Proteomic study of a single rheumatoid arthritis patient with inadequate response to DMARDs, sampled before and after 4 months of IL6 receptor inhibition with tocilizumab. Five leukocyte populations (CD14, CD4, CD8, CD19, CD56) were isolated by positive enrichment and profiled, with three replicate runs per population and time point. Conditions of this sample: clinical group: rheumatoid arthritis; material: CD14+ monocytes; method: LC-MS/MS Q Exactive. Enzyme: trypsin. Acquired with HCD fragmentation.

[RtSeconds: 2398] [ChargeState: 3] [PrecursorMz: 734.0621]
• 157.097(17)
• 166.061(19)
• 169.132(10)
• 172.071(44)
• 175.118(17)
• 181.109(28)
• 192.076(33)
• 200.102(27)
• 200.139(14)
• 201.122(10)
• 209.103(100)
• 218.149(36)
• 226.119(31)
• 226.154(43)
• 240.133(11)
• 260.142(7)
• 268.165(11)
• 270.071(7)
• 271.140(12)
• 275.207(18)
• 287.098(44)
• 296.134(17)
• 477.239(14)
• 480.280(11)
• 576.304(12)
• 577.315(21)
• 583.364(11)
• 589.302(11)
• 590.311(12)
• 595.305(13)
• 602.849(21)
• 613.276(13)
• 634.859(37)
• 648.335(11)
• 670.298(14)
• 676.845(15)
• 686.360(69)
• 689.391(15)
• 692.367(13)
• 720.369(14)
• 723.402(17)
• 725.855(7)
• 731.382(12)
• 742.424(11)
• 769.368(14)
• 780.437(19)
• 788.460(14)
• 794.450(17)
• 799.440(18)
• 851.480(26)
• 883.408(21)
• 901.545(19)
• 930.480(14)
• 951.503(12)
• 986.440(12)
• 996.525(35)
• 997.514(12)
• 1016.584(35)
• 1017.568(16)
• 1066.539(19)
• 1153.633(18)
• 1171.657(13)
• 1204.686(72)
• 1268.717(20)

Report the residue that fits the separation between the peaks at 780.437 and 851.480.
A difference of 71.043 is observed; it matches alanine (A), residue mass 71.037.

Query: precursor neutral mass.
Applying (m/z − 1.00728) × 3 yields 2199.164 Da.

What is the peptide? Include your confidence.
AHSSMVGVNLPQKAGGFLMKK - 99%

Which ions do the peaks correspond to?
* 209.103 = b2+
* 1204.686 = y11+
* 181.109 = a2+
* 851.480 = y8+
* 602.849 = y11++
* 883.408 = b9+
* 780.437 = y7+
* 275.207 = y2+
* 296.134 = b3+
* 794.450 = y15++
* 670.298 = b7+
* 769.368 = b8+
* 613.276 = b6+
* 271.140 = GVN internal

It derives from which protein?
Phosphoglycerate kinase 1 (PGK1, P00558), residues 172 to 192.